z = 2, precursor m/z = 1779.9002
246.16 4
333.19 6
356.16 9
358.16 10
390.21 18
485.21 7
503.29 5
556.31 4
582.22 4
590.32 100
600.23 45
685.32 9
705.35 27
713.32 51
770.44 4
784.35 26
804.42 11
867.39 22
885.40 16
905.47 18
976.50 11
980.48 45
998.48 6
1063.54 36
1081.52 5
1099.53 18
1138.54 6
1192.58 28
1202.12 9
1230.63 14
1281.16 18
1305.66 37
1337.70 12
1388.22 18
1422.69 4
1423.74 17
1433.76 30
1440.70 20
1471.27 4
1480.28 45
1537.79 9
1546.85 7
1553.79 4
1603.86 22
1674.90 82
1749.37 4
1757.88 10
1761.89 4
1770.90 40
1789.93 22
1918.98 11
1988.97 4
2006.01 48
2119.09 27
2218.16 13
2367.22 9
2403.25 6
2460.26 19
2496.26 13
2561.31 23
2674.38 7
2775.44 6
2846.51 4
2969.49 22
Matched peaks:
246.16	y2 +AR
333.19	y3 +S
390.21	y4 +G
503.29	y5 +L
590.32	y6 +S
705.35	y7 +D
804.42	y8 +V
905.47	y9 +T
976.50	y10 +A
1063.54	y11 +S
1192.58	y12 +E
1305.66	y13 +L
1433.76	y14 +K
1546.85	y15 +L
1603.86	y16 +G
1674.90	y17 +A
1789.93	y18 +D
1918.98	y19 +E
2006.01	y20 +S
2119.09	y21 +I
2218.16	y22 +V
2403.25	y24 +GQ
1202.12	y24^2
2460.26	y25 +G
1230.63	y25^2
2561.31	y26 +T
1281.16	y26^2
2674.38	y27 +L
1337.70	y27^2
2775.44	y28 +T
1388.22	y28^2
1423.74	y29^2 +A
1480.28	y30^2 +I
1537.79	y31^2 +D
356.16	b3 +(-17.03)-QML
485.21	b4 +E
600.23	b5 +D
713.32	b6 +I
784.35	b7 +A
885.40	b8 +T
998.48	b9 +L
1099.53	b10 +T
1440.70	b14
1553.79	b15 +I
2367.22	b23
2496.26	b24 +E
2969.49	b29
1988.97	y20-NH3
1471.27	y30-H2O^2
582.22	b5-H2O
867.39	b8-H2O
980.48	b9-H2O
1081.52	b10-H2O
1138.54	b11-H2O
1422.69	b14-H2O
685.32	a6
1770.90	prec-H2O^2
358.16	int LED
Potential peptides:
#1 (-17.03)-QMLEDIATLTGGQVISEDAGLKLESATVDSLGSAR (99%)
Modified residues: cyclisation to pyroglutamate on the N-terminus
Calculated mass: 3557.7771 Da
Mass error: +2.5 ppm
Backbone bonds with an ion: 30 of 34
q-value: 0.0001
Protein: Chaperonin GroEL 1 (groEL1, Q05972)
Residues: 286-320
Residues the ladder does not order: Q1-L3, G12-Q13, A34-R35

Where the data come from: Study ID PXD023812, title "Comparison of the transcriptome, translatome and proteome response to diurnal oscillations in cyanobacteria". The biological material was derived from Synechocystis sp. PCC 6803 substr. GT-I. Conditions of this sample: strain: PCC 6803 substrain GT-I; material: cells; medium: BG-11; setting: turbidostat photobioreactor, artificial day-night light regime, 7% CO2. The proteins had been digested by trypsin. Precursors were fragmented using HCD; instrument: Q Exactive HF.